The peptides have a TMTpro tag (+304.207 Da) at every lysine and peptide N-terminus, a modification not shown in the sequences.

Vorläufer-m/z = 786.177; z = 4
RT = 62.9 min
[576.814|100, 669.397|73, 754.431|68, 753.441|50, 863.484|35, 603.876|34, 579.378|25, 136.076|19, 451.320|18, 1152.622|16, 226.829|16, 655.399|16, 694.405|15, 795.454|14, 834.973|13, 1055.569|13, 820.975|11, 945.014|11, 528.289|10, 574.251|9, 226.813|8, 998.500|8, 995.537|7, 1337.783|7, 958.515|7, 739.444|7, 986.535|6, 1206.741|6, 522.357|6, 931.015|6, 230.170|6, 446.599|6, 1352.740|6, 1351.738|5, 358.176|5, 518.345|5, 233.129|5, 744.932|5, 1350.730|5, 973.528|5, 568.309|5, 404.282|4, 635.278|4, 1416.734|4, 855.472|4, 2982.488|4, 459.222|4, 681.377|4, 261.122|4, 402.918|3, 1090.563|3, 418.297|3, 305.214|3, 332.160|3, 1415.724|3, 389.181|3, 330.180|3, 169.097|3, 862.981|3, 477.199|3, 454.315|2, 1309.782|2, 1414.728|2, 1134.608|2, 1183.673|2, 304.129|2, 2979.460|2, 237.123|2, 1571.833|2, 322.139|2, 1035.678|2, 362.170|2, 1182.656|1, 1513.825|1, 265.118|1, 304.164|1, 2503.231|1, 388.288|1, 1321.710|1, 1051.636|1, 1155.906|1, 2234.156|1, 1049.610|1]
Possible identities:
  VKAQGNMPAYGYTPPYTDGAK (confident, 99%)
Mods: only the fixed ones | Calculated monoisotopic mass: 3140.6786 Da | Intensity explained: 71% | Precursor neutral mass: 3140.679 Da
Peak identities: 451.320: y1, 522.357: y2, 579.378: y3, 694.405: y4, 795.454: y5, 958.515: y6, 1055.569: y7, 528.289: y7^2, 1152.622: y8, 576.814: y8^2, 1416.734: y10, 404.282: b1, 454.315: b3^2, 1035.678: b4, 518.345: b4^2, 1206.741: b6, 603.876: b6^2, 1337.783: b7, 669.397: b7^2, 753.441: b9^2, 834.973: b10^2, 863.484: b11^2, 945.014: b12^2, 995.537: b13^2, 1134.608: y8-H2O, 744.932: b9-NH3^2, 986.535: b13-H2O^2, 1309.782: a7, 169.097: internal-PA, 233.129: internal-PY-CO, 237.123: internal-YT-CO, 261.122: internal-PY, 265.118: internal-YT, 304.129: internal-GYT-H2O, 322.139: internal-GYT, 332.160: internal-PAY, 358.176: internal-PPY, 362.170: internal-YTP, 389.181: internal-PAYG, 459.222: internal-YTPP, 477.199: internal-PYTD, 574.251: internal-PPYTD, 136.076: Imm-Y, 305.214: tag ion

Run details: Protein digestion was performed with trypsin. The mass spectrometer was Orbitrap Fusion Lumos.